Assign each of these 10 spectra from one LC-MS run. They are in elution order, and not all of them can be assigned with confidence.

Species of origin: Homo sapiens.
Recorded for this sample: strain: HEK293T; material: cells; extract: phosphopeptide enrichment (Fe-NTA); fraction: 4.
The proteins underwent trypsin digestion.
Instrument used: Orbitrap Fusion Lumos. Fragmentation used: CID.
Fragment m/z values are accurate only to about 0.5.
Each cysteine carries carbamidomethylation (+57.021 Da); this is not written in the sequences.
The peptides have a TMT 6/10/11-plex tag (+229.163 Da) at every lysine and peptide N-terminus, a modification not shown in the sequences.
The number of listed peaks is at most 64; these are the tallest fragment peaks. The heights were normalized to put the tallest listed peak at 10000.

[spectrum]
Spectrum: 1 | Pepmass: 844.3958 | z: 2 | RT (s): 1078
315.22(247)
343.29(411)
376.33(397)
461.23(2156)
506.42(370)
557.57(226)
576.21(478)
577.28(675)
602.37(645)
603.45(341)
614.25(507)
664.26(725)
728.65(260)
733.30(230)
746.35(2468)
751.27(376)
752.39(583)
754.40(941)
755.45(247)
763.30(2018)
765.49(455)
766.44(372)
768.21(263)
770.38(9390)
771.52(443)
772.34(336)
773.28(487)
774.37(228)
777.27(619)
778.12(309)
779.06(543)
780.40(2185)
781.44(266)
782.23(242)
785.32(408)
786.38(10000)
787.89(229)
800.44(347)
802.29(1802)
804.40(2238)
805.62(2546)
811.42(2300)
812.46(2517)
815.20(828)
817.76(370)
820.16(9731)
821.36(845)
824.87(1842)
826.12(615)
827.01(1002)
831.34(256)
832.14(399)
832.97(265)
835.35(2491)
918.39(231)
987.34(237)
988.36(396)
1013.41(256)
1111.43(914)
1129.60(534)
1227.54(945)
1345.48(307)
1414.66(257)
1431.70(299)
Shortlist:
- IYASSS[Phospho]PPDTGQR (90%)
- IYASS[Phospho]SPPDTGQR (5%)
Localization is not certain.
Intensity explained: 28%
Bonds covered: 7 of 12
Peaks accounted for, assuming the first:
ion	m/z
a(1)	315.22
b(1)	343.29
y(4)	461.23
b(2)	506.42
y(5)	576.21
b(3)	577.28
b(5)-H2O	733.30
b(5)	751.27
y(7)-H2O	752.39
y(7)	770.38
y(7) 13C	771.52
prec-H2O²⁺	835.35
b(6)	918.39
y(10)-H3PO4	1013.41
y(10)	1111.43
b(9)-H3PO4	1129.60
b(9)	1227.54
y(12)	1345.48

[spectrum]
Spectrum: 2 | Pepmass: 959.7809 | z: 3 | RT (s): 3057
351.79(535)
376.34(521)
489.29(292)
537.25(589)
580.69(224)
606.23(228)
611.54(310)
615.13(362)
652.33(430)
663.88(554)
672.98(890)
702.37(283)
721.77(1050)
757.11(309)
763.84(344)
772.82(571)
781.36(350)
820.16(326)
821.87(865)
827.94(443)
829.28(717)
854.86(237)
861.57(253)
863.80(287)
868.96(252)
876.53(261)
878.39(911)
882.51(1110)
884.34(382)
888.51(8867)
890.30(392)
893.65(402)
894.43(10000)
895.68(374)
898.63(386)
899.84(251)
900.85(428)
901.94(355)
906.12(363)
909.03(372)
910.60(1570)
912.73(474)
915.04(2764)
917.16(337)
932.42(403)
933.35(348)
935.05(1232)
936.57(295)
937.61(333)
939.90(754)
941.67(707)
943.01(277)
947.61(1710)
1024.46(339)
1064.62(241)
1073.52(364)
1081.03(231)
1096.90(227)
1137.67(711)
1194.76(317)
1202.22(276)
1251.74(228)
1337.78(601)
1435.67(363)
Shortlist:
- KDNQESS[Phospho]DAELS[Phospho]SSEYIK (30%)
- KDNQESS[Phospho]DAELSS[Phospho]SEYIK (20%)
- KDNQES[Phospho]SDAELS[Phospho]SSEYIK (15%)
- KDNQES[Phospho]SDAELSS[Phospho]SEYIK (10%)
Localization is not certain.
Peaks accounted for, assuming the first:
ion	m/z
y(1)	376.34
y(2)	489.29
y(3)	652.33
b(8)-H3PO4²⁺	672.98
b(2)	702.37
b(8)²⁺	721.77
b(10)-H3PO4²⁺	772.82
y(4)	781.36
b(10)²⁺	821.87
b(11)²⁺	878.39
y(6)-H2O	937.61
y(7)-H3PO4	1024.46
b(15)-H3PO4²⁺	1064.62
b(5)	1073.52
y(8)-H3PO4	1137.67
b(17)²⁺	1251.74
y(10)-H3PO4	1337.78
y(10)	1435.67

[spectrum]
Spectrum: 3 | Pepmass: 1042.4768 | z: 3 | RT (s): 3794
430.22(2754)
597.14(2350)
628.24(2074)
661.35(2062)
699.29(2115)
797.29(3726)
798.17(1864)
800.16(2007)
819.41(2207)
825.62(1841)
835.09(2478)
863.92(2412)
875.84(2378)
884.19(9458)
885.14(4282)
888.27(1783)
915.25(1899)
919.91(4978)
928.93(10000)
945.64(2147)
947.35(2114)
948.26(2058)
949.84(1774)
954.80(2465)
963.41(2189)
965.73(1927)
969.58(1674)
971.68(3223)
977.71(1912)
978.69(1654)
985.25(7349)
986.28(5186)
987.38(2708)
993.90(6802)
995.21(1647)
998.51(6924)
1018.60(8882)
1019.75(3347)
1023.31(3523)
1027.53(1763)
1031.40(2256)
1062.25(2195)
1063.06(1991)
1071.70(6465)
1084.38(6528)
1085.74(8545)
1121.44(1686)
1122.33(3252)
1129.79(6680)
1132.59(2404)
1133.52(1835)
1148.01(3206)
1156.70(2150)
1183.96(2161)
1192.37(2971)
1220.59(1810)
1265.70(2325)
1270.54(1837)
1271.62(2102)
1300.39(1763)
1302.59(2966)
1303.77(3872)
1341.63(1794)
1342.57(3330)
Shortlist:
- GTTATSAQANST[Phospho]PTSVASVVTSAES[Phospho]PASR (35%)
- GTTATSAQANSTPTS[Phospho]VASVVTSAES[Phospho]PASR (20%)
- GTTATSAQANS[Phospho]TPTSVASVVTSAES[Phospho]PASR (20%)
- GTTATSAQANSTPT[Phospho]SVASVVTSAES[Phospho]PASR (15%)
Localization is not certain.
Peaks accounted for, assuming the first:
ion	m/z
y(4)	430.22
y(5)	597.14
y(6)-H3PO4	628.24
b(5)	661.35
y(7)-H3PO4	699.29
y(7)	797.29
y(7) 13C	798.17
b(14)²⁺	800.16
b(7)	819.41
y(8)	884.19
y(8) 13C	885.14
b(17)²⁺	928.93
b(8)	947.35
b(18)²⁺	971.68
y(9)	985.25
y(9) 13C	986.28
b(9)	1018.60
b(9) 13C	1019.75
y(10)	1084.38
b(21)²⁺	1121.44
b(10)	1132.59
b(10) 13C	1133.52
y(24)-H3PO4²⁺	1183.96
y(12)	1270.54
b(12)-H3PO4	1302.59
y(13)	1341.63

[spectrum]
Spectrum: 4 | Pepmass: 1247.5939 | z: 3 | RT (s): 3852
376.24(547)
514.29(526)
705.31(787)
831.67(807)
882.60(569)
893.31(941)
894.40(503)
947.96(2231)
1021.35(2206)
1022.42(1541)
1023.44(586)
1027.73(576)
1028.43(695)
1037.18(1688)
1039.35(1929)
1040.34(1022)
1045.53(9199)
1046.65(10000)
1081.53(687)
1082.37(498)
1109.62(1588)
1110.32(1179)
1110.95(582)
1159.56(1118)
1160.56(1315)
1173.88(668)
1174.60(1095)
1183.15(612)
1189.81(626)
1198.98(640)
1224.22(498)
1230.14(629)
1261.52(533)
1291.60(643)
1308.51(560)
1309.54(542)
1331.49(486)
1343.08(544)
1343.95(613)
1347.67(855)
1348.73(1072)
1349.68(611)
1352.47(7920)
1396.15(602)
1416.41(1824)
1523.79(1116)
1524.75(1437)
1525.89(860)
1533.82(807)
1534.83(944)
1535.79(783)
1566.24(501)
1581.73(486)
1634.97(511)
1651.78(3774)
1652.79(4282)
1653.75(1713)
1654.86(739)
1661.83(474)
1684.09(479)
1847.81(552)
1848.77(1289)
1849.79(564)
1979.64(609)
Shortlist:
- NTS[Phospho]PTTQPTASGAGAPVMTGAGESTNPENSELK (70%)
- NT[Phospho]SPTTQPTASGAGAPVMTGAGESTNPENSELK (10%)
- NTSPT[Phospho]TQPTASGAGAPVMTGAGESTNPENSELK (5%)
Localization is not certain.
Peaks accounted for, assuming the first:
ion	m/z
y(1)	376.24
b(3)-H3PO4	514.29
y(4)	705.31
y(14)²⁺	831.67
b(6)-H2O	893.31
y(16)²⁺	947.96
b(7)-H2O	1021.35
y(7)-NH3	1028.43
b(7)	1039.35
b(7) 13C	1040.34
y(7)	1045.53
y(20)²⁺	1109.62
y(8)	1159.56
y(22)²⁺	1173.88
b(10)	1308.51
b(10) 13C	1309.54
y(10)	1347.67
b(26)²⁺	1348.73
b(13)	1523.79
y(12)	1533.82
y(12) 13C	1534.83
b(15)	1651.78
b(15) 13C	1652.79
y(14)	1661.83
b(17)	1847.81

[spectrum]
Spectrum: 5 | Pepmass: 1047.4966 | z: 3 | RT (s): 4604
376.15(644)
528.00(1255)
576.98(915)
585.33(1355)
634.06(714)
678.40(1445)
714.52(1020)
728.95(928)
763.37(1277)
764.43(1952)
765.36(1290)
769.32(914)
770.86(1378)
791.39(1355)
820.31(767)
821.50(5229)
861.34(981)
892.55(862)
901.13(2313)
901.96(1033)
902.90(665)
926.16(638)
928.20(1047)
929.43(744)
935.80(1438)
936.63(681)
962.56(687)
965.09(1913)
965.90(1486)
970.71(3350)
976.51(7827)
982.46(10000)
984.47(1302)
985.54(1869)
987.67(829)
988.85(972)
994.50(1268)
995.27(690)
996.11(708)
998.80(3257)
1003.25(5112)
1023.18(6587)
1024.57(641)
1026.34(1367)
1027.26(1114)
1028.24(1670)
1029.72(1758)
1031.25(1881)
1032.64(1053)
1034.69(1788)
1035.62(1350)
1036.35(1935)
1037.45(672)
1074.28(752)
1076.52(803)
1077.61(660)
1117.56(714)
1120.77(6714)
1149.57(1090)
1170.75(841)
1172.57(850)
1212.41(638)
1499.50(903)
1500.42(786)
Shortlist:
- VLS[Phospho]RNSADDEELTNDS[Phospho]LTLSQSK (30%)
- VLSRNS[Phospho]ADDEELTNDS[Phospho]LTLSQSK (25%)
- VLS[Phospho]RNSADDEELTNDSLT[Phospho]LSQSK (20%)
- VLSRNS[Phospho]ADDEELTNDSLT[Phospho]LSQSK (15%)
Localization is not certain.
Peaks accounted for, assuming the first:
ion	m/z
y(1)	376.15
b(8)-H3PO4²⁺	528.00
b(8)²⁺	576.98
b(9)-H3PO4²⁺	585.33
y(4)	678.40
b(11)-H3PO4²⁺	714.52
b(11)²⁺	763.37
b(12)-H3PO4²⁺	770.86
y(5)	791.39
b(12)²⁺	820.31
b(13)-H3PO4²⁺	821.50
b(5)-H2O or b(13)-H2O²⁺	861.34
y(6)	892.55
y(7)-H2O	987.67
y(8)	1172.57

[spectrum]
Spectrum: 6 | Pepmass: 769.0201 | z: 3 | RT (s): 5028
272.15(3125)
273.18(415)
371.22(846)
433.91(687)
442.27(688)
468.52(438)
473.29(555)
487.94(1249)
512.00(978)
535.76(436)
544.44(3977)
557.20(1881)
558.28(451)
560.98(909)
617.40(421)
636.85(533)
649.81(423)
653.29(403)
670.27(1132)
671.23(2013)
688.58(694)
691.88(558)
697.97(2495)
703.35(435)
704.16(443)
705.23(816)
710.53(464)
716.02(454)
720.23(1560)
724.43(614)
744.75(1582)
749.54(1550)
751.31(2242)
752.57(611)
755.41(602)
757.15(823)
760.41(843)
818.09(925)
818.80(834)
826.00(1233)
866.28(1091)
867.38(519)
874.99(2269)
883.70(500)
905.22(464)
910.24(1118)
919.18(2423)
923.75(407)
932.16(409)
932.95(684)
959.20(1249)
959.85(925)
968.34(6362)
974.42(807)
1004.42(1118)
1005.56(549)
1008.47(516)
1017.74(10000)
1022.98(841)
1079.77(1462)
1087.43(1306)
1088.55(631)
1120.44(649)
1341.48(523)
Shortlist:
- AGMSSNQS[Phospho]ISS[Phospho]PVLDAVPR (70%)
- AGMS[Phospho]SNQSISS[Phospho]PVLDAVPR (10%)
- AGMSS[Phospho]NQSISS[Phospho]PVLDAVPR (10%)
Localization is not certain.
Peaks accounted for, assuming the first:
ion	m/z
y(2)	272.15
y(3)	371.22
y(8)²⁺	433.91
y(4)	442.27
y(9)-H3PO4²⁺	468.52
y(10)-H3PO4²⁺	512.00
b(9)-H3PO4²⁺	544.44
y(5)	557.20
y(10)²⁺	560.98
y(11)²⁺	617.40
b(10)²⁺	636.85
y(6)-NH3	653.29
y(6)	670.27
b(11)-H3PO4²⁺	671.23
y(12)-H2O²⁺	691.88
y(13)-H3PO4²⁺	716.02
b(11)²⁺ or b(12)-H3PO4²⁺	720.23
y(7)-H2O	751.31
b(13)²⁺	818.09
b(14)-H3PO4²⁺	826.00
y(8)	866.28
y(8) 13C	867.38
b(14)²⁺	874.99
b(7)	905.22
b(16)-H3PO4²⁺	919.18
b(16)²⁺ or b(17)-H3PO4²⁺	968.34
y(17)²⁺ or b(8)-H3PO4	974.42
b(17)-H2O²⁺	1008.47
b(17)²⁺	1017.74
b(9)-H3PO4	1087.43
b(9)-H3PO4 13C	1088.55
y(10)	1120.44
b(11)-H3PO4	1341.48

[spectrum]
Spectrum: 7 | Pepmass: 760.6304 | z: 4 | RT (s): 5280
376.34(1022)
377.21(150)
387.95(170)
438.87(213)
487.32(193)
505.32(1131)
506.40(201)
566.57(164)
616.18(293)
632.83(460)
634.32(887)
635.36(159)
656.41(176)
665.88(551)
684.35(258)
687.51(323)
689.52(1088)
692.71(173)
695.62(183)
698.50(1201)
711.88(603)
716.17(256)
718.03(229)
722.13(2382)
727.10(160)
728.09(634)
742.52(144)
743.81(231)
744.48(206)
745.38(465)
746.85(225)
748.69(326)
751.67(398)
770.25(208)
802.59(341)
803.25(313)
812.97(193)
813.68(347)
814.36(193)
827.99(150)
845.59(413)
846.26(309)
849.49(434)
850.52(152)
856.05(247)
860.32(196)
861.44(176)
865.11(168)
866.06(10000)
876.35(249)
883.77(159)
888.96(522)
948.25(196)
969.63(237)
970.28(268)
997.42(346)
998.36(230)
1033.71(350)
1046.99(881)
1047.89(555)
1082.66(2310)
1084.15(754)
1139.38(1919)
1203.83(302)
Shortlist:
- NFYLEEEDKAS[Phospho]EVAIEEEK (95%)
Intensity explained: 30%
Bonds covered: 7 of 18
Peaks accounted for:
ion	m/z
y(1)	376.34
y(1) 13C	377.21
y(5)²⁺	438.87
y(2)	505.32
y(2) 13C	506.40
y(3)	634.32
y(3) 13C	635.36
y(10)-H2O²⁺	698.50
y(4)-H2O	745.38
b(10)²⁺	849.49
b(14)-H3PO4²⁺	1033.71
b(13)²⁺	1046.99
b(14)²⁺	1082.66
b(15)²⁺	1139.38
b(16)²⁺	1203.83

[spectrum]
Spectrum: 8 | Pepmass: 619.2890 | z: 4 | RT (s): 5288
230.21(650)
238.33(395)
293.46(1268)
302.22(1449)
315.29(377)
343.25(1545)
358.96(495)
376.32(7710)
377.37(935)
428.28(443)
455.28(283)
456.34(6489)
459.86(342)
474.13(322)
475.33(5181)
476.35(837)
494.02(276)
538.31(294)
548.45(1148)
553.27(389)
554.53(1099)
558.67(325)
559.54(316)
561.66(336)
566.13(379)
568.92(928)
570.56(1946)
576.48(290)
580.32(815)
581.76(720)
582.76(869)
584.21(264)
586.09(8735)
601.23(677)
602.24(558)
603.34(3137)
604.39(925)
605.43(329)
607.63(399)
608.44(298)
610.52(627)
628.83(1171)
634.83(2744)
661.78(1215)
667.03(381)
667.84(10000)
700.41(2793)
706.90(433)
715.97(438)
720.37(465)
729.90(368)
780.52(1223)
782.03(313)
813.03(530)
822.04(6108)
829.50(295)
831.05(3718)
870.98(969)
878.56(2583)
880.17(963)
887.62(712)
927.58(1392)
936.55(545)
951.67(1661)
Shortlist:
- IIYDS[Phospho]DS[Phospho]ESEETLQVK (85%)
- IIYDS[Phospho]DSES[Phospho]EETLQVK (5%)
Localization is not certain.
Intensity explained: 53%
Bonds covered: 10 of 15
Peaks accounted for, assuming the first:
ion	m/z
y(3)²⁺	302.22
a(1)	315.29
b(1)	343.25
y(1)	376.32
y(1) 13C	377.37
a(2)	428.28
b(2)	456.34
y(2)	475.33
y(2) 13C	476.35
y(7)²⁺	538.31
y(8)²⁺	581.76
y(3)	603.34
y(3) 13C	604.39
b(9)²⁺	700.41
b(10)-H3PO4²⁺	715.97
y(10)²⁺	729.90
b(11)-H3PO4²⁺	780.52
y(12)-H3PO4²⁺	822.04
b(11)²⁺	829.50
b(12)-H3PO4²⁺	831.05
y(12)²⁺ or b(12)-H2O²⁺	870.98
b(12)²⁺	880.17
b(13)-H2O²⁺	927.58
b(13)²⁺	936.55
b(14)-H3PO4²⁺	951.67

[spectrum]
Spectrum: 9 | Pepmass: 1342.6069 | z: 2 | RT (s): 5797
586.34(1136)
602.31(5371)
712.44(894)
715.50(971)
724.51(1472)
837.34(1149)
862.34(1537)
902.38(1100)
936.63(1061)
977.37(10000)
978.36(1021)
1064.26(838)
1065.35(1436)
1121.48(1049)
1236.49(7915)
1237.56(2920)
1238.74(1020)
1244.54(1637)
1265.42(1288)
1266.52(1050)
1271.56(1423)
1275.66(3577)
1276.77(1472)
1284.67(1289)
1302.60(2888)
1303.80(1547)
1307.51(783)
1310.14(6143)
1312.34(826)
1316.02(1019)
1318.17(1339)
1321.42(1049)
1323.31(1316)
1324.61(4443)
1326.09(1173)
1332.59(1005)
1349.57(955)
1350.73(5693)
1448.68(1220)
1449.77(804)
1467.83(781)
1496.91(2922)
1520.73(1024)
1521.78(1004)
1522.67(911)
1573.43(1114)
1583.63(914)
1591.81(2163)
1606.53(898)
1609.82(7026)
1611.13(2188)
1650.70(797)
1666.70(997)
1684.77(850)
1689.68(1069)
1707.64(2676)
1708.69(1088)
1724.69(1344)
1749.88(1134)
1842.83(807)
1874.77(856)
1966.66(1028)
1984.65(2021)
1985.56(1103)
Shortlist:
- GEADLFDSGDIFSTGTGS[Phospho]QSVER (45%)
- GEADLFDSGDIFSTGTGSQS[Phospho]VER (40%)
Localization is not certain.
Peaks accounted for, assuming the first:
ion	m/z
b(4)	602.31
b(6)	862.34
y(9)-H3PO4	902.38
b(7)	977.37
b(7) 13C	978.36
b(9)	1121.48
b(10)	1236.49
b(11)	1349.57
y(13)-H3PO4	1350.73
y(13)	1448.68
y(13) 13C	1449.77
b(13)	1583.63
y(16)-H3PO4	1609.82
b(14)-H2O	1666.70
b(14)	1684.77
y(16)-H2O	1689.68
y(16)	1707.64
y(16) 13C	1708.69
y(17)-H3PO4	1724.69
b(16)	1842.83

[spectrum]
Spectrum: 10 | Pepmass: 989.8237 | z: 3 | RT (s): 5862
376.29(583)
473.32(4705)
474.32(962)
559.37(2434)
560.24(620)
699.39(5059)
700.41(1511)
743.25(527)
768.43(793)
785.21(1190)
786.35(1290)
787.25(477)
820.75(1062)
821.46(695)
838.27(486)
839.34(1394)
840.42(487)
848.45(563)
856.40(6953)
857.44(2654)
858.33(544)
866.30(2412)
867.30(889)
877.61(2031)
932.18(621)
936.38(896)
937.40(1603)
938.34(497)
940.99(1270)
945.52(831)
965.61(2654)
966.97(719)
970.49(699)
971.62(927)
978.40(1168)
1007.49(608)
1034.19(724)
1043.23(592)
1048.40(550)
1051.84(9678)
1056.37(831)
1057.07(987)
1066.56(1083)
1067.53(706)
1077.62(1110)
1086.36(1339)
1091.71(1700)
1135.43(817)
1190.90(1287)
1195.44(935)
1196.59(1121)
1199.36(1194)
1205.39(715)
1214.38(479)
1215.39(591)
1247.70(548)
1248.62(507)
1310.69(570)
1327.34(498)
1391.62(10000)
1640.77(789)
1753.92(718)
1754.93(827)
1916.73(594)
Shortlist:
- LSEPSLPIEDSQDLYNAS[Phospho]PEPK (75%)
- LSEPSLPIEDSQDLY[Phospho]NASPEPK (25%)
Localization is not certain.
Peaks accounted for, assuming the first:
ion	m/z
y(1)	376.29
y(2)	473.32
y(2) 13C	474.32
b(3)	559.37
b(3) 13C	560.24
y(4)	699.39
y(4) 13C	700.41
b(5)	743.25
y(5)-H3PO4	768.43
y(11)²⁺	786.35
y(6)-H3PO4	839.34
y(6)-H3PO4 13C	840.42
y(5)-H2O	848.45
b(6)	856.40
b(6) 13C	857.44
y(5)	866.30
y(5) 13C	867.30
b(14)²⁺	877.61
y(6)	937.40
y(6) 13C	938.34
b(17)²⁺	1051.84
y(16)²⁺	1056.37
b(8)	1066.56
b(8) 13C	1067.53
b(18)-H3PO4²⁺	1086.36
b(18)²⁺	1135.43
b(20)-H3PO4²⁺	1199.36
y(8)	1214.38
b(21)-H3PO4²⁺	1247.70
b(10)	1310.69
b(13)	1640.77
b(14)	1753.92
b(14) 13C	1754.93